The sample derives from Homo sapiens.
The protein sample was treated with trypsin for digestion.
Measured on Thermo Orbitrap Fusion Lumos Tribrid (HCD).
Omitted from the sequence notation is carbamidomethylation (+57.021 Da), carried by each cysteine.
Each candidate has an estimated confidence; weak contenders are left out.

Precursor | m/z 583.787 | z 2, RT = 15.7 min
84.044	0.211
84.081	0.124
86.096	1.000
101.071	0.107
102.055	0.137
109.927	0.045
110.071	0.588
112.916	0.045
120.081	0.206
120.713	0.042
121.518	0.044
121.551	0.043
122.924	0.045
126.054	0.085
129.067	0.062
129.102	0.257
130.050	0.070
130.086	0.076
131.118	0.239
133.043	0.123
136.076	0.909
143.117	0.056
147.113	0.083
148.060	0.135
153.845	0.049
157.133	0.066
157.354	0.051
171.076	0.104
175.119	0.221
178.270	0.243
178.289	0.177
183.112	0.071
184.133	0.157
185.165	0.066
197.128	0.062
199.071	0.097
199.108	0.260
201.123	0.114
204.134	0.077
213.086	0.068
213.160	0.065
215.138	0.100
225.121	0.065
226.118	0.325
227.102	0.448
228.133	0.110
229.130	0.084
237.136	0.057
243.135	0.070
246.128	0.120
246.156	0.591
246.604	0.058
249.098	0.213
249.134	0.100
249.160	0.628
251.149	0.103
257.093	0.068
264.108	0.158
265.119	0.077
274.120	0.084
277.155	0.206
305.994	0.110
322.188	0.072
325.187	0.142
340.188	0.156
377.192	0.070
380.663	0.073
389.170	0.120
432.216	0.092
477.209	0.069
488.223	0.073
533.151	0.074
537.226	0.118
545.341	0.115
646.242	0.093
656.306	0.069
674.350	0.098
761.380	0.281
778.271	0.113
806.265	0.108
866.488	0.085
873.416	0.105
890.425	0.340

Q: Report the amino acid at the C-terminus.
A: The residue is arginine (R).

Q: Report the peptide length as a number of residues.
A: It contains 10 residues.

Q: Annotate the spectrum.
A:
175.119	y1+ +R
246.156	y2+ +A
432.216	y4+ +AD
674.350	y6+ +EL
761.380	y7+ +S
890.425	y8+ +E
277.155	b2+ +LY
229.130	y2-NH3+
249.160	a2+
84.044	immonium E-H2O
86.096	immonium L/I
102.055	immonium E
136.076	immonium Y

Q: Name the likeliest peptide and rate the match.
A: LYESELADAR (prob. 99%)

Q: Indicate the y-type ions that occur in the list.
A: y1, y2, y4, y6, y7 and y8.

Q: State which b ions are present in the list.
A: b2.

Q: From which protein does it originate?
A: Lamin-B2 (LMNB2, Q03252), residues 95 to 104.

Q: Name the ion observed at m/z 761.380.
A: The signal at m/z 761.380 corresponds to y7+, namely the last 7 residues (SELADAR), charge 1+.